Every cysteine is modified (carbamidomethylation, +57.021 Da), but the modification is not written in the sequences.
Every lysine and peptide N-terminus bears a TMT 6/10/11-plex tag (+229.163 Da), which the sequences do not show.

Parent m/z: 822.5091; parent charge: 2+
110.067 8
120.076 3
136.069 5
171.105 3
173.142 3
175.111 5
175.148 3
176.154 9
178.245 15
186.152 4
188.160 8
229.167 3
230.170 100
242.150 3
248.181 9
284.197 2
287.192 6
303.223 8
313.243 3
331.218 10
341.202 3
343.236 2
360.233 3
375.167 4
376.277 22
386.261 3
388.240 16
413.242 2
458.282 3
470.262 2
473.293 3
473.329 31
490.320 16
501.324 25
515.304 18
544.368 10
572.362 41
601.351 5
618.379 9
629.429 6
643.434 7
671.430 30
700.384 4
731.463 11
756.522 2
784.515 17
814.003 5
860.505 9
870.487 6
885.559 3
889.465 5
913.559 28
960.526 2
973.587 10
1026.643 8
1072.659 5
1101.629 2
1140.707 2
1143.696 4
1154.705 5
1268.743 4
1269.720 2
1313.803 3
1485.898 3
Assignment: TGLAVLELQNK (prob. 99%)
PTMs: only the fixed ones
Molecular formula: C68[13C]8H132N16[15N]2O21
Calculated mass: 1643.0024 Da
Mass error: +0.8 ppm
Bonds covered: 10 of 10
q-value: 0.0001
From protein: Protein strawberry notch homolog 1 (SBNO1, A3KN83)
Organism: Homo sapiens
Neutral mass: 1643.004 Da
Fragment matches: 230.170 [whole tag], 572.362 [b4], 473.329 [a3], 671.430 [b5], 913.559 [b7], 501.324 [b3], 376.277 [y1], 784.515 [b6], 490.320 [y2], 388.240 [b2], 731.463 [y4], 544.368 [a4], 973.587 [y6], 331.218 [b1], 860.505 [y5], 618.379 [y3], 303.223 [a1], 1026.643 [b8], 643.434 [a5], 601.351 [y3-NH3], 1072.659 [y7], 1154.705 [b9], 814.003 [precursor-NH3++], 1268.743 [b10], 1143.696 [y8], 242.150 [internal-LQ], 473.293 [y2-NH3], 1313.803 [y10], 885.559 [a7], 756.522 [a6], 284.197 [internal-LAV], 413.242 [internal-AVLE]

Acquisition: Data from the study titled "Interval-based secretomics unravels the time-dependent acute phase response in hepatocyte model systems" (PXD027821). The sample is from Homo sapiens. Recorded for this sample: material: secretome (cell culture supernatant). Proteolysis: trypsin. Acquisition instrument: Q Exactive.